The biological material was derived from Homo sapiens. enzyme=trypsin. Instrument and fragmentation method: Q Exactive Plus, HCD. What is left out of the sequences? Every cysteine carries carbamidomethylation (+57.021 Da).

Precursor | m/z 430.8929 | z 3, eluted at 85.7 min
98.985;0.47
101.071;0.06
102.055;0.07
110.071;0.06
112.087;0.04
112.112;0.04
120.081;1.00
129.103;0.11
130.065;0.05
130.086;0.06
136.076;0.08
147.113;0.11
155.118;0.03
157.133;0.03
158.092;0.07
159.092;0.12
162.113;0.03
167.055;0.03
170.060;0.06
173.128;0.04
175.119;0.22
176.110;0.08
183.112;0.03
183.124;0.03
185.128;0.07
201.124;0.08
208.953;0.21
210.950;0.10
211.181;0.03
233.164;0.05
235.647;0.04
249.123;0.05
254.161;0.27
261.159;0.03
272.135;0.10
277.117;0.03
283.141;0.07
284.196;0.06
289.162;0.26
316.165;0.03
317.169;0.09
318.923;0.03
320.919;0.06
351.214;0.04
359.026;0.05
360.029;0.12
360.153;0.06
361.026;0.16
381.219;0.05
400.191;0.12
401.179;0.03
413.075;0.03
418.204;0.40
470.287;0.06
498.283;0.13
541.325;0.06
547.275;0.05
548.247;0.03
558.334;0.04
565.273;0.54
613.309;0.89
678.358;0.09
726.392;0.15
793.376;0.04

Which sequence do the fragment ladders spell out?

Converting the precursor at m/z 430.8929 (3+) to neutral mass gives 1289.657 Da.

Beginning at water plus a proton (19.018), read the y ions from the C-terminus:
y1 175.119: +156.101 = R
y2 289.162: +114.043 = N
y3 418.204: +129.042 = E
y4 565.273: +147.069 = F
y5 678.358: +113.085 = L/I
Intact peptide (MH+) less the final y ion: 612.31 = a gap (residues unknown)

b series from the N-terminal end, starting value H+ (1.007):
b1 183.124: +182.117 = R with the terminal +26.02
b2 254.161: +71.037 = A
b3 351.214: +97.053 = P
b4 498.283: +147.069 = F
b5 613.309: +115.026 = D
b6 726.392: +113.083 = L/I

Spectrum assigned to [Delta:H(2)C(2)]-RAPFDLFENR (calc. 1289.652 Da). These steps cannot tell L from I.

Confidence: 0.85
Peak annotations: 102.055 -> immonium E, 112.087 -> immonium R-NH3, 120.081 -> immonium F, 158.092 -> y1-NH3, 175.119 -> y1, 176.110 -> b3²⁺, 183.124 -> b1, 233.164 -> internal LF-CO, 249.123 -> internal FE-CO, 254.161 -> b2, 261.159 -> internal LF, 272.135 -> y2-NH3, 277.117 -> internal FE, 283.141 -> y4²⁺, 289.162 -> y2, 316.165 -> internal APF, 351.214 -> b3, 360.153 -> internal PFD, 400.191 -> y3-H2O, 401.179 -> y3-NH3, 418.204 -> y3, 470.287 -> a4, 498.283 -> b4, 548.247 -> y4-NH3, 565.273 -> y4, 613.309 -> b5, 678.358 -> y5, 726.392 -> b6